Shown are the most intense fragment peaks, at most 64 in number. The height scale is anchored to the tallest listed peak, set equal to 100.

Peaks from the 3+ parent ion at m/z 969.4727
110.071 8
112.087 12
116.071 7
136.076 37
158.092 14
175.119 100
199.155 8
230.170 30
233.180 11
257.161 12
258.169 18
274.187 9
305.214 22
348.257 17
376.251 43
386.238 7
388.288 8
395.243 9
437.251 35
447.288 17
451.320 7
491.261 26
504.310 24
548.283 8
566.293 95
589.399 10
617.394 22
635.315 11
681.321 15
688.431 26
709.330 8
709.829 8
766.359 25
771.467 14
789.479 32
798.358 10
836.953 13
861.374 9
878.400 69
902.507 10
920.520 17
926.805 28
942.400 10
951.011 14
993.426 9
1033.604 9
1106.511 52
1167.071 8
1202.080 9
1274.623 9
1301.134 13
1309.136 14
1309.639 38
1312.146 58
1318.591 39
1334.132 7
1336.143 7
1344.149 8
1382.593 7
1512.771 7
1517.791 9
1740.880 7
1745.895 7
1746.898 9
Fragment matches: 112.087 (R-17 immonium) | 136.076 (Y immonium) | 158.092 (y1-17) | 175.119 (y1) | 257.161 (y2-17) | 274.187 (y2) | 305.214 (cleaved tag) | 348.257 (a1) | 376.251 (b1) | 437.251 (y3) | 447.288 (b2) | 504.310 (b3) | 548.283 (y4-18) | 566.293 (y4) | 589.399 (a4) | 617.394 (b4) | 681.321 (y5) | 688.431 (b5) | 771.467 (b6-18) | 789.479 (b6) | 878.400 (y7-64) | 902.507 (b7-18) | 920.520 (b7) | 942.400 (y7) | 993.426 (y8-64) | 1033.604 (b8) | 1106.511 (y9-64) | 1318.591 (y11-64) | 1382.593 (y11)
Potential peptides:
* [TMTpro]-AAGLATMISTM[Oxidation]RPDIDNM[Oxidation]DEYVR [0.99]
Error: +0.6 ppm
Bond coverage: 15 of 22
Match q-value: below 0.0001
Protein match: Splicing factor 3B subunit 1 (SF3B1, O75533)
Residues: 603-625
Protein's organism: Homo sapiens
Observed mass: 2905.396 Da
Order not shown by the fragments: S9-R12, P13-D16, N17-M18

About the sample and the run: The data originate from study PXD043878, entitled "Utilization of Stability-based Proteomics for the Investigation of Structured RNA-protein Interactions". The material is from Homo sapiens. Sample conditions: strain: LNCaP; material: nuclear lysate. The peptides come from proteins digested with trypsin. Instrument: Orbitrap Exploris 480, HCD.